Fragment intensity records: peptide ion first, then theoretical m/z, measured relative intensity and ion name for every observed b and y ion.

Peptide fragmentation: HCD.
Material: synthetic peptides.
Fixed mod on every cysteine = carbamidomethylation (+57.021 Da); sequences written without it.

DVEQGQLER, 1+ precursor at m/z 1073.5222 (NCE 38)
175.119[100] <y1>
215.103[49] <b2>
304.162[14] <y2>
344.145[28] <b3>
417.246[8] <y3>
472.204[15] <b4>
529.225[25] <b5>
545.304[6] <y4>
602.326[12] <y5>
657.284[9] <b6>
730.384[42] <y6>
859.427[8] <y7>
958.495[81] <y8>

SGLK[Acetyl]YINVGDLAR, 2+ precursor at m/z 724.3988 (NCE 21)
175.119[7] <y1>
246.156[6] <y2>
258.145[7] <b3>
359.240[7] <y3>
428.250[59] <b4>
474.267[6] <y4>
531.289[45] <y5>
591.314[39] <b5>
595.830[48] <y10^2+>
630.357[18] <y6>
652.372[21] <y11^2+>
680.883[3] <y12^2+>
704.398[32] <b6>
744.400[66] <y7>
818.441[7] <b7>
857.484[62] <y8>
917.509[24] <b8>
974.531[3] <b9>
1020.547[100] <y9>
1089.557[3] <b10>
1190.653[14] <y10>
1202.642[3] <b11>
1273.679[4] <b12>

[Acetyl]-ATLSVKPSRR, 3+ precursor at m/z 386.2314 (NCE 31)
175.119[10] <y1>
215.103[8] <b2>
258.156[5] <y4^2+>
322.204[11] <y5^2+>
371.738[9] <y6^2+>
415.254[100] <y7^2+>
471.796[34] <y8^2+>
491.788[1] <b9^2+>
515.305[15] <y4>
522.320[30] <y9^2+>
643.400[2] <y5>

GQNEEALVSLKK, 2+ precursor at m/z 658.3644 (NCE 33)
147.113[22] <y1>
186.087[100] <b2>
275.208[33] <y2>
300.130[23] <b3>
388.292[16] <y3>
429.173[12] <b4>
444.282[2] <y8^2+>
475.324[82] <y4>
508.803[3] <y9^2+>
558.215[3] <b5>
565.824[25] <y10^2+>
574.392[49] <y5>
629.253[4] <b6>
629.854[4] <y11^2+>
687.476[42] <y6>
742.337[3] <b7>
758.513[74] <y7>
841.405[3] <b8>
887.556[72] <y8>
1016.599[40] <y9>
1041.521[1] <b10>
1130.642[84] <y10>

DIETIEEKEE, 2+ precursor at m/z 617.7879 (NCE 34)
148.060[63] <y1>
229.118[100] <b2>
277.103[4] <y2>
358.161[38] <b3>
388.687[4] <y6^2+>
405.198[51] <y3>
459.209[17] <b4>
534.241[33] <y4>
572.293[3] <b5>
663.283[38] <y5>
701.335[2] <b6>
776.367[19] <y6>
877.415[22] <y7>
1006.458[17] <y8>
1087.515[3] <b9>

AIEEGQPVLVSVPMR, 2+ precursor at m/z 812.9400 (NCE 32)
175.119[12] <y1>
185.128[17] <b2>
314.171[8] <b3>
403.212[20] <y3>
443.214[5] <b4>
500.235[4] <b5>
502.281[3] <y4>
589.313[20] <y5>
628.294[3] <b6>
688.381[14] <y6>
801.465[15] <y7>
900.534[4] <y8>
997.586[100] <y9>
1125.645[5] <y10>
1182.666[14] <y11>
1311.709[6] <y12>
1440.752[4] <y13>

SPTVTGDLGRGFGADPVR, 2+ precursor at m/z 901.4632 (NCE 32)
175.119[16] <y1>
185.092[2] <b2>
286.140[2] <b3>
371.240[100] <y3>
486.267[2] <y4>
572.815[21] <y11^2+>
614.326[2] <y6>
658.304[3] <b7>
761.394[1] <y7>
818.416[3] <y8>
984.511[2] <b10>
1144.622[3] <y11>
1188.601[1] <b12>
1431.686[64] <b15>
1627.807[2] <b17>